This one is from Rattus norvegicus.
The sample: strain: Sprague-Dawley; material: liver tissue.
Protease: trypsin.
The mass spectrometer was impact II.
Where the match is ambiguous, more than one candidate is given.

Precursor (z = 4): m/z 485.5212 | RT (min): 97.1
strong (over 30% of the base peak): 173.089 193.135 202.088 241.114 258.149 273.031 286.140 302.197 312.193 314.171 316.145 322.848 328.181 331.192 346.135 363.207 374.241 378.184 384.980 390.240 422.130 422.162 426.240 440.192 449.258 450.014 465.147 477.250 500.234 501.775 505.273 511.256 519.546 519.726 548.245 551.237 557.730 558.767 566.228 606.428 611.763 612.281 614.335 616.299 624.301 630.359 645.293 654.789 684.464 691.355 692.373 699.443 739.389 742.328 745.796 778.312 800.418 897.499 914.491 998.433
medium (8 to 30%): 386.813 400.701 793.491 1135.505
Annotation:
  390.240 y3+
  699.443 y6+
  286.140 b3+
  897.499 y8-NH3+
  449.258 y8-NH3++
  258.149 a3+
Peptide: DGLLDVVEALQSPLVDKK
Confidence: 0.60
Competing matches: other, 0.40